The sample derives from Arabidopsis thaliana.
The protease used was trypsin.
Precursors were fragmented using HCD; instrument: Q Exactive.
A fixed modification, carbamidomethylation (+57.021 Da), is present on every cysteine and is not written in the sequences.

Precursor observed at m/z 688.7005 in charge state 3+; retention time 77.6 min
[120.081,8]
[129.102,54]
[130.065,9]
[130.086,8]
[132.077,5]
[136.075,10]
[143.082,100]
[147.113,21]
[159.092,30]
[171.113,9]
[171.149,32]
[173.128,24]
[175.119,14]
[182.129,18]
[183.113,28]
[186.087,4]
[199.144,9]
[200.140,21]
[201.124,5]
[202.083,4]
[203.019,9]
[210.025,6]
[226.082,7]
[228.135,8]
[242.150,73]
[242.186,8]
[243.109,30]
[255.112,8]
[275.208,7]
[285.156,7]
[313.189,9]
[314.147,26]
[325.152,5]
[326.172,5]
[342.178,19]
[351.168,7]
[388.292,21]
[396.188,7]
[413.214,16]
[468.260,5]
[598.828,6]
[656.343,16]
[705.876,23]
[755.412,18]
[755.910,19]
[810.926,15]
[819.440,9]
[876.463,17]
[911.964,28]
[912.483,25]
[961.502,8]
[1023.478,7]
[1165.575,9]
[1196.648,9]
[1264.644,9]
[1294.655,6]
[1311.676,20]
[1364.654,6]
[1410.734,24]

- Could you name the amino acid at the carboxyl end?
  Lysine (K).

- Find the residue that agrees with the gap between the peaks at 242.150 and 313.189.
  Observed difference: 71.039. Matching residue: alanine (A). Residue mass: 71.037.

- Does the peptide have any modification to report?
  Yes, namely carbamylation on the N-terminus.

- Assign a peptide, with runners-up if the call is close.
  (+43.01)-VVANQVVDNYYRPDLKK
P(correct): 85%
Lower-ranked matches: none close

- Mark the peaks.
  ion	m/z
b1+	143.082
b2+	242.150
y1-H2O+	129.102
internal-VV-CO	171.149
internal-NQ	243.109
y15++	911.964
internal-ANQ	314.147
y11+	1410.734
y11++	705.876
y1+	147.113
y3+	388.292
internal-QV-CO	200.140
y10+	1311.676
y12++ 13C	755.910
internal-NQV	342.178
y12++	755.412
y14++	876.463
y10++	656.343
internal-VANQ	413.214
y13-NH3++	810.926
imm. Y	136.075
internal-VA	171.113
y13++	819.440
y9+	1196.648
b3+	313.189
internal-VV	199.144
y16++	961.502
internal-LK	242.186
internal-QV	228.135
y1-NH3+	130.086
y2+	275.208
internal-VAN	285.156
y10-NH3+	1294.655
y9++	598.828
internal-PDL	326.172
internal-AN	186.087

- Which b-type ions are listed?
  b1, b2 and b3.

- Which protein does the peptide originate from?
  Large ribosomal subunit protein eL28y (RPL28C, Q9M0E2), residues 100 to 116; it is shared, with other genes numbering 1.